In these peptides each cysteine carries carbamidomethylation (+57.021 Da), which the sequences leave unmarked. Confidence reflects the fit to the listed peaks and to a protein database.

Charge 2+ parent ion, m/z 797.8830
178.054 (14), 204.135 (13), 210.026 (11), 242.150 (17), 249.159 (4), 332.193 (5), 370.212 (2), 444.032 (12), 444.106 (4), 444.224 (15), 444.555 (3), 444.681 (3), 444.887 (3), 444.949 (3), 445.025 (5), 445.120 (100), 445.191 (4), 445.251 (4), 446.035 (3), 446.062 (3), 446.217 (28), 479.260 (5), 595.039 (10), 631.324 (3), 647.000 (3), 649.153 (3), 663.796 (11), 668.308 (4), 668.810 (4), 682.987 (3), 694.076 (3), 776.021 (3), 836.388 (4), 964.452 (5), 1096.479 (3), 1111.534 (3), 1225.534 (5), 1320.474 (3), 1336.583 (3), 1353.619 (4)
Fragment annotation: y_2 = 204.135 | y_3 = 332.193 | y_4 = 479.260 | y_7 = 836.388 | y_8 = 964.452 | y_9 = 1111.534 | y_11 = 1353.619 | b_2 = 242.150 | b_3 = 370.212 | b_5 = 631.324 | y_11-NH3 = 1336.583 | y_11-H2O²⁺ = 668.308 | y_11-NH3²⁺ = 668.810
Peptide call: LQQNFQDNQFQGK
Match confidence: high
Competing matches: none
Modified residues: none
Chemical formula: C69H103N21O23
Precursor error: -1.3 ppm
Share of listed intensity explained: 22%
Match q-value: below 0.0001
Species: Homo sapiens
Observed mass: 1593.751 Da
Cleavage: one end was not made by the enzyme
Residues whose order the peaks leave open: L1-Q2, D7-Q9, G12-K13

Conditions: This one is from Homo sapiens. Recorded for this sample: material: tracheal aspirate; clinical group: intubated premature infant with lung injury. Digestion: trypsin. MS2 spectra: HCD, acquired on Q Exactive.